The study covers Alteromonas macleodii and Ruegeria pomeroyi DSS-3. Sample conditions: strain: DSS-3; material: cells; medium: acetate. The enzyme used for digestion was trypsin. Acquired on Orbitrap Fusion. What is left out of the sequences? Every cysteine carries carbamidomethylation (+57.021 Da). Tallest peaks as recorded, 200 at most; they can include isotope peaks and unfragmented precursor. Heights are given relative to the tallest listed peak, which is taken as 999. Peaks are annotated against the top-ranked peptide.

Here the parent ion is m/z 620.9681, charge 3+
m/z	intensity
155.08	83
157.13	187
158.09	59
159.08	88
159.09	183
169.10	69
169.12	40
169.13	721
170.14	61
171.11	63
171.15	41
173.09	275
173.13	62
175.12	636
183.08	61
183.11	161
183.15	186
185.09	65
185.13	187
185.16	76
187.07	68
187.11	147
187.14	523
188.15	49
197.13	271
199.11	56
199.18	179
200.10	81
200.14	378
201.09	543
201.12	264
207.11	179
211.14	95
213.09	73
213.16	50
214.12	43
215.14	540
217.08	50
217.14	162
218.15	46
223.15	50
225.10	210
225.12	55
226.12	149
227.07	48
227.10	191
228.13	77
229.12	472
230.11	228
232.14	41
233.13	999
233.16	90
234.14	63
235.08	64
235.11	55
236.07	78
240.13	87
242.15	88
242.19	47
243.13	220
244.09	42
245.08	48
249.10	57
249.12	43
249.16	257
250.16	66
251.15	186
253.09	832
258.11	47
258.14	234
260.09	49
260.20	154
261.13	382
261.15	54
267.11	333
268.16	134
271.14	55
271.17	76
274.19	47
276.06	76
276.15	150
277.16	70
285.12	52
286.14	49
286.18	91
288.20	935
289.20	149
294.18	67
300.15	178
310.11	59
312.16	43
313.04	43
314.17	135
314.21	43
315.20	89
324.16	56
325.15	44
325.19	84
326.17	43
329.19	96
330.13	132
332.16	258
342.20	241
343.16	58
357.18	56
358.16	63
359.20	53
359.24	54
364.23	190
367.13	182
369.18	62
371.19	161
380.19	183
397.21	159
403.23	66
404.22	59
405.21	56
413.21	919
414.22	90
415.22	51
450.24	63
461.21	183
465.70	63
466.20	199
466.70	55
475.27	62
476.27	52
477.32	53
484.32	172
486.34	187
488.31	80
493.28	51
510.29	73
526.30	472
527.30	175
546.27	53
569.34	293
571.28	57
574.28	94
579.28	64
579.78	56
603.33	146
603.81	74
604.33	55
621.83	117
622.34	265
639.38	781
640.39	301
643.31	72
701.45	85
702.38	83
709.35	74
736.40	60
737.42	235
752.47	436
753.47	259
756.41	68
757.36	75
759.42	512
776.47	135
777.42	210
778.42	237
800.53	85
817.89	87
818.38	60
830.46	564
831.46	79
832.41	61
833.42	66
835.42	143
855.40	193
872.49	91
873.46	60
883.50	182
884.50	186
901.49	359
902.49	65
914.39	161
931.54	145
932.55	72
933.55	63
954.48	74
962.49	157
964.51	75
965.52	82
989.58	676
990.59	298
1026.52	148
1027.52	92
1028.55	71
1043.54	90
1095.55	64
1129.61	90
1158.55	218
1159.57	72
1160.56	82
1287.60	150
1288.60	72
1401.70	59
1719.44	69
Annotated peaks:
y2 +EK	276.15
y3 +H	413.21
y3²⁺	207.11
y4 +L	526.30
y5 +L	639.38
y6 +I	752.47
y7 +M	883.50
y8 +C	1043.54
y9 +D	1158.55
y10 +E	1287.60
b2 +M(ox)I	261.13
b3 +A	332.16
b4 +E	461.21
b5 +L	574.28
y2-H2O	258.14
y8-NH3	1026.52
y9-NH3²⁺	571.28
b2-CH4SO	197.13
b3-CH4SO	268.16
b4-CH4SO	397.21
b5-CH4SO	510.29
b8-CH4SO	914.39
a2	233.13
internal-IAE	314.17
internal-LED	358.16
internal-LLH	364.23
internal-LHE	380.19
internal-ILLH	477.32
internal-LLHE	493.28
a2 iso1	234.14
y3 iso1	414.22
y3 iso2	415.22
y4 iso1	527.30
y5 iso1	640.39
y8-NH3 iso1	1027.52
y10 iso1	1288.60
ID: M(ox)IAELEDCMILLHEK [0.99]
Precursor error: -0.4 ppm
Share of listed intensity explained: 26%
Cleavages seen: 12 of 14
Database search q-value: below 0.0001
Protein's organism: Ruegeria pomeroyi
Neutral mass: 1859.882 Da
Order not shown by the fragments: M1-I2, E14-K15